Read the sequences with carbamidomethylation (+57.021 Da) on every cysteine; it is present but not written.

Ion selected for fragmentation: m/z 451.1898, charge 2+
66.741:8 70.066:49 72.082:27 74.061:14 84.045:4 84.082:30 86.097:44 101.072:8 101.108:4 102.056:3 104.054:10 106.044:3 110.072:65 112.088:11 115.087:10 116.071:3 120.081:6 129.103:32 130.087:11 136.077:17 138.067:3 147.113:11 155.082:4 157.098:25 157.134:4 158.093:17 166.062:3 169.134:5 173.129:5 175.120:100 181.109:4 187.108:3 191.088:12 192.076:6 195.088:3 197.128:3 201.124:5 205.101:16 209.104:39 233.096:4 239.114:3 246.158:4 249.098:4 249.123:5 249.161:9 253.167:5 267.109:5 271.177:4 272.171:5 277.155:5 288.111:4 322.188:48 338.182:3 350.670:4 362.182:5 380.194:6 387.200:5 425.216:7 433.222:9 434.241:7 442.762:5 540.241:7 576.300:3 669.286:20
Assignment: TMEDSYR (firm)
PTMs: none | Elemental formula: C36H56N10O15S | Theoretical neutral mass: 900.3647 Da | Precursor mass error: +0.3 ppm | Intensity explained: 29% | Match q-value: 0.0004 | From protein: Flavin-dependent thymidylate synthase (thyX, A0ABY3YYY9) | Protein positions: 171-177 | Measured neutral mass: 900.365 Da
Ions assigned:
66.741 8 none
70.066 49 none
72.082 27 none
74.061 14 a1+
84.045 4 immonium E-H2O
84.082 30 none
86.097 44 none
101.072 8 none
101.108 4 none
102.056 3 immonium E
104.054 10 immonium M
106.044 3 none
110.072 65 none
112.088 11 immonium R-NH3
115.087 10 none
116.071 3 none
120.081 6 none
129.103 32 none
130.087 11 none
136.077 17 immonium Y
138.067 3 none
147.113 11 none
155.082 4 none
157.098 25 none
157.134 4 none
158.093 17 y1-NH3+
166.062 3 none
169.134 5 none
173.129 5 none
175.120 100 y1+
181.109 4 none
187.108 3 none
191.088 12 none
192.076 6 none
195.088 3 none
197.128 3 none
201.124 5 none
205.101 16 a2+
209.104 39 none
233.096 4 b2+
239.114 3 none
246.158 4 none
249.098 4 none
249.123 5 none
249.161 9 none
253.167 5 none
267.109 5 none
271.177 4 none
272.171 5 none
277.155 5 none
288.111 4 none
322.188 48 none
338.182 3 y2+
350.670 4 none
362.182 5 none
380.194 6 none
387.200 5 none
425.216 7 y3+
433.222 9 none
434.241 7 none
442.762 5 none
540.241 7 y4+
576.300 3 none
669.286 20 y5+

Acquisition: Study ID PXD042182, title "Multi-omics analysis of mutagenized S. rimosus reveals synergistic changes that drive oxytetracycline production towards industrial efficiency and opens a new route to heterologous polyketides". This one is from Streptomyces rimosus subsp. rimosus. Experimental condition: material: cells. Digestion enzyme: trypsin. The instrument used was Q Exactive HF. Processing: isotope clusters collapsed and converted to charge 1; other peaks left as measured.